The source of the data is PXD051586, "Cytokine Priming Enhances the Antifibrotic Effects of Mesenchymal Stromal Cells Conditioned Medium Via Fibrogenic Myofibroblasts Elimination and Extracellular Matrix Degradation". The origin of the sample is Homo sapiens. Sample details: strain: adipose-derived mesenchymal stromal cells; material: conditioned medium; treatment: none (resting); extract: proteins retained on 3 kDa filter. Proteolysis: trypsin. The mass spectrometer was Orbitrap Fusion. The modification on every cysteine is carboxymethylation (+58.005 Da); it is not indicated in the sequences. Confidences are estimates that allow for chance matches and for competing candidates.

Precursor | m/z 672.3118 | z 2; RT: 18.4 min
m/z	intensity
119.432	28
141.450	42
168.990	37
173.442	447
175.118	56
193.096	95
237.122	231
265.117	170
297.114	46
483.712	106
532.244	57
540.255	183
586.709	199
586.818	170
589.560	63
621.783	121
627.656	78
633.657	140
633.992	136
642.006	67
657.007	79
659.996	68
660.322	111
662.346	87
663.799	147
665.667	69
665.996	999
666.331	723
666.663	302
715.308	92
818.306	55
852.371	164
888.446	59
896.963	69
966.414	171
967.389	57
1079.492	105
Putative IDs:
1) TYLNHCELHR (prob. 99%)
Modified residues: only the fixed ones; Mass error: +0.2 ppm; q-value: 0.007; Organism: Homo sapiens; Residues the ladder does not order: C6-H9
Fragment assignments: y1 175.12, a2 237.12, b2 265.12, y7++ 483.71, y8++ 540.26, y9++ 621.78, prec-NH3++ 663.80, y5 715.31, y6 852.37, y7 966.41, y8 1079.49